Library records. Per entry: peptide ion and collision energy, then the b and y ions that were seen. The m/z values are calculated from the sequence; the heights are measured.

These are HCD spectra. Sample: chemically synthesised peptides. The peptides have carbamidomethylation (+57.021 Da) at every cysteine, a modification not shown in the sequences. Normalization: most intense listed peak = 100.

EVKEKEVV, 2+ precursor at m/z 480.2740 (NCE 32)
mz 118.0863 abund 97.3 y1; mz 217.1547 abund 56.7 y2; mz 229.1183 abund 20.3 b2; mz 307.6790 abund 12.2 b5^2; mz 357.2133 abund 33.8 b3;
mz 366.2185 abund 50.0 y6^2; mz 415.7527 abund 20.3 y7^2; mz 421.7346 abund 27.0 b7^2; mz 474.2922 abund 24.3 y4; mz 486.2558 abund 40.6 b4;
mz 603.3348 abund 28.4 y5; mz 614.3508 abund 71.6 b5; mz 731.4298 abund 100.0 y6; mz 743.3934 abund 18.9 b6; mz 842.4618 abund 24.3 b7

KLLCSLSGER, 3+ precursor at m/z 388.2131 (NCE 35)
mz 175.1190 abund 70.0 y1; mz 181.0951 abund 1.0 y3^2; mz 224.6112 abund 2.0 y4^2; mz 242.1863 abund 4.0 b2; mz 304.1616 abund 4.0 y2;
mz 355.2704 abund 8.0 b3; mz 361.1830 abund 22.0 y3; mz 448.2150 abund 100.0 y4; mz 515.3010 abund 5.0 b4; mz 561.2991 abund 9.0 y5;
mz 602.3331 abund 11.0 b5; mz 648.3311 abund 4.0 y6

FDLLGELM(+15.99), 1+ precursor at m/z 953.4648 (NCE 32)
mz 166.0532 abund 86.0 y1; mz 263.1026 abund 41.0 b2; mz 279.1373 abund 100.0 y2; mz 376.1867 abund 75.0 b3; mz 465.2014 abund 20.0 y4;
mz 489.2708 abund 9.0 b4; mz 546.2922 abund 7.0 b5; mz 578.2854 abund 13.0 y5; mz 675.3348 abund 25.0 b6; mz 691.3695 abund 6.0 y6

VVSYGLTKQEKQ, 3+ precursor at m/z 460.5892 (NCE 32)
mz 147.0764 abund 15.0 y1; mz 199.1441 abund 51.0 b2; mz 275.1714 abund 21.0 y2; mz 286.1761 abund 4.0 b3; mz 381.2112 abund 6.0 y6^2;
mz 404.2140 abund 8.0 y3; mz 437.7533 abund 6.0 y7^2; mz 449.2395 abund 5.0 b4; mz 466.2640 abund 42.0 y8^2; mz 532.2725 abund 13.0 y4;
mz 547.7957 abund 37.0 y9^2; mz 591.3117 abund 100.0 y10^2; mz 617.3455 abund 2.0 b11^2; mz 640.8459 abund 22.0 y11^2; mz 660.3675 abund 23.0 y5;
mz 761.4152 abund 47.0 y6; mz 874.4993 abund 10.0 y7; mz 931.5208 abund 64.0 y8; mz 1094.5841 abund 7.0 y9; mz 1181.6161 abund 4.0 y10

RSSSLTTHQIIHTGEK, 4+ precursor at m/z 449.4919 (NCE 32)
mz 147.1128 abund 31.0 y1; mz 167.0921 abund 2.0 y3^2; mz 276.1554 abund 6.0 y2; mz 286.1454 abund 11.0 y5^2; mz 316.6718 abund 5.0 b6^2;
mz 331.1725 abund 8.0 b3; mz 333.1768 abund 18.0 y3; mz 342.6874 abund 2.0 y6^2; mz 354.8612 abund 15.0 y9^3; mz 388.5438 abund 8.0 y10^3;
mz 418.2045 abund 96.0 b4; mz 422.2263 abund 10.0 y11^3; mz 434.2245 abund 60.0 y4; mz 435.7250 abund 18.0 b8^2; mz 454.5810 abund 6.0 b12^3;
mz 463.2587 abund 5.0 y8^2; mz 488.2635 abund 3.0 b13^3; mz 499.7543 abund 100.0 b9^2; mz 507.2707 abund 5.0 b14^3; mz 531.2885 abund 62.0 b5;
mz 531.7881 abund 43.0 y9^2; mz 550.2849 abund 15.0 b15^3; mz 556.2964 abund 71.0 b10^2; mz 571.2834 abund 37.0 y5; mz 582.3120 abund 19.0 y10^2;
mz 612.8384 abund 21.0 b11^2; mz 632.3362 abund 20.0 b6; mz 632.8359 abund 17.0 y11^2; mz 681.3679 abund 2.0 b12^2; mz 684.3675 abund 16.0 y6;
mz 733.3839 abund 24.0 b7; mz 797.4516 abund 16.0 y7; mz 870.4428 abund 8.0 b8; mz 925.5101 abund 17.0 y8

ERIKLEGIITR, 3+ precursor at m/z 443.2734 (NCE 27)
mz 175.1190 abund 21.4 y1; mz 276.1666 abund 21.4 y2; mz 320.7107 abund 21.4 b5^2; mz 385.2320 abund 21.4 b6^2; mz 389.2507 abund 71.4 y3;
mz 399.2350 abund 7.1 b3; mz 470.2847 abund 7.1 b8^2; mz 502.3347 abund 14.3 y4; mz 527.3300 abund 42.8 b4; mz 559.3562 abund 100.0 y5;
mz 640.4141 abund 14.3 b5; mz 688.3988 abund 42.8 y6

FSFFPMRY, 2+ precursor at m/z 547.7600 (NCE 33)
mz 182.0812 abund 5.0 y1; mz 235.1077 abund 18.0 b2; mz 283.6414 abund 11.0 y4^2; mz 338.1823 abund 3.0 y2; mz 357.1756 abund 3.0 y5^2;
mz 382.1761 abund 5.0 b3; mz 457.2231 abund 2.0 b7^2; mz 469.2228 abund 3.0 y3; mz 566.2755 abund 100.0 y4; mz 713.3439 abund 46.0 y5;
mz 860.4124 abund 50.0 y6; mz 947.4444 abund 29.0 y7